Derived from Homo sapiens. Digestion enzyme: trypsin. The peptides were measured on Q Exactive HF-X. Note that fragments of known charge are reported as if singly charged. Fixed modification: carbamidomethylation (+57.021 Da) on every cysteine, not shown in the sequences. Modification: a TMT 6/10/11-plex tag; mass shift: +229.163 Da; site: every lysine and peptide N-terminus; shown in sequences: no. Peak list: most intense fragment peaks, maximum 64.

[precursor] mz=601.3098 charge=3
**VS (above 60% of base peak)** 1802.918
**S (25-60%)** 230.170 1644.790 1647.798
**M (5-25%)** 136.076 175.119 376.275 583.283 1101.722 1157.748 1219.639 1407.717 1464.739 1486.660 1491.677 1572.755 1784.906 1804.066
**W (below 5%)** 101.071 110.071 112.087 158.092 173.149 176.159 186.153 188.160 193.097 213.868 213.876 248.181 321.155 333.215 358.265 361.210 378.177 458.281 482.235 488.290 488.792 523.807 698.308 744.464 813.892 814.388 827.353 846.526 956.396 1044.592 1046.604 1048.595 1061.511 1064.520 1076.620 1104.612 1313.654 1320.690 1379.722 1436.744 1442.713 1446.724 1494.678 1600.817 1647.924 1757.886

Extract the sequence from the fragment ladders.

The 3+ precursor at m/z 601.3098 corresponds to a neutral mass of 1800.908 Da.

y ladder as read from the C-terminus, with water plus a proton (19.018) as the base:
y1 175.119: +156.101 = R
y? 482.235: +307.116 = a gap, perhaps C(+57.02) + F
y? 583.283: +101.048 = T
y? 698.308: +115.025 = D
y? 827.353: +129.045 = E
y? 956.396: +129.043 = E
y? 1313.654: +357.258 = K(+229.16)
Last y ion to MH+: 488.26 = a gap, perhaps C(+57.02) + V, or M + Q, after taking off the terminal +229.16

b ions: N-terminus first, starting mass one proton (1.007):
b1 361.210: +360.203 = M with the terminal +229.16
b3 846.526: +485.316 = a gap, perhaps K(+229.16) + Q
b5 1104.612: +258.086 = tentatively E + E
b6 1219.639: +115.027 = D
b7 1320.690: +101.051 = T
b8 1407.717: +87.027 = S
b9 1464.739: +57.022 = G
The whole peptide (MH+ - H2O) lies 319.17 above the last b ion, matching a gap, perhaps R + Y

Between the cleavages of b 361.210 and y 1313.654, by the precursor mass: 128.06 = Q
Between the cleavages of b 1464.739 and y 175.119, by the precursor mass: 163.06 = Y

The matched peptide is MQKEEDTSGYR, calculated mass 1800.908 Da.

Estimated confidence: 99%
Peaks accounted for: 101.071 = imm Q; 112.087 = imm R-NH3; 136.076 = imm Y; 158.092 = y1-NH3; 175.119 = y1; 230.170 = tag ion; 321.155 = y2-NH3; 333.215 = a1; 361.210 = b1; 378.177 = y3-NH3; 482.235 = y4; 488.290 = b4 2+; 488.792 = b4 2+ 13C; 583.283 = y5; 698.308 = y6; 827.353 = y7; 846.526 = b3; 956.396 = y8; 1076.620 = a5; 1104.612 = b5; 1219.639 = b6; 1313.654 = y9; 1320.690 = b7; 1379.722 = a8; 1407.717 = b8; 1436.744 = a9; 1446.724 = b9-H2O; 1464.739 = b9